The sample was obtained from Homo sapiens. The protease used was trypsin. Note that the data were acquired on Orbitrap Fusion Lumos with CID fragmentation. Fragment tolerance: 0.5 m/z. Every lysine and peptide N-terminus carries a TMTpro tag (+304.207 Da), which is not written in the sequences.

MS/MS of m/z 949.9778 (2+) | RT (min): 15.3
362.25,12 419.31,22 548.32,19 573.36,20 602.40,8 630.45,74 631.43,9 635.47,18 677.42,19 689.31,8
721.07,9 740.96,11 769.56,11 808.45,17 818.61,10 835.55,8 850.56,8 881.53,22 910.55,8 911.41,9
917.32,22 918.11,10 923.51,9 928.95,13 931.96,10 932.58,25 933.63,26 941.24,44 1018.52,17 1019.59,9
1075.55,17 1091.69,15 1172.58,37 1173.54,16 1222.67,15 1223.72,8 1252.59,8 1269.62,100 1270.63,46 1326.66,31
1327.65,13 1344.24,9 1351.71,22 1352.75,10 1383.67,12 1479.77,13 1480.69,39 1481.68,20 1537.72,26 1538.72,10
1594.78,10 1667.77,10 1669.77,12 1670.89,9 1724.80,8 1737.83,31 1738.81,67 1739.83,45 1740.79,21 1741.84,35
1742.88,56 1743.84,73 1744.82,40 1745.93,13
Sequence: GGPGGPPGPLMEQMGGR
Match probability: 99%
PTMs: only the fixed ones; Molecular formula: C74[13C]7H132N22[15N]2O24S2; Monoisotopic mass: 1897.9463 Da; Precursor mass error: -2.8 ppm; Backbone bonds with an ion: 14 of 16; From protein: RNA-binding protein EWS (EWSR1, Q01844); Protein positions: 616-632; Protein's organism: Homo sapiens; Order not shown by the fragments: P9-L10, M14-G15
Fragment ions: 362.25 is b1 | 419.31 is b2 | 548.32 is y5 | 573.36 is b4 | 602.40 is a5 | 630.45 is b5 | 631.43 is b5 iso1 | 635.47 is y12++ | 677.42 is y6 | 740.96 is y15++ | 769.56 is y16++ | 808.45 is y7 | 881.53 is b8 | 941.24 is parent-H2O++ | 1018.52 is y9 | 1019.59 is y9 iso1 | 1075.55 is y10 | 1091.69 is b10 | 1172.58 is y11 | 1173.54 is y11 iso1 | 1222.67 is b11 | 1223.72 is b11 iso1 | 1252.59 is y12-NH3 | 1269.62 is y12 | 1270.63 is y12 iso1 | 1326.66 is y13 | 1327.65 is y13 iso1 | 1351.71 is b12 | 1352.75 is b12 iso1 | 1383.67 is y14 | 1479.77 is b13 | 1480.69 is y15 | 1481.68 is y15 iso1 | 1537.72 is y16 | 1538.72 is y16 iso1 | 1667.77 is b15 | 1724.80 is b16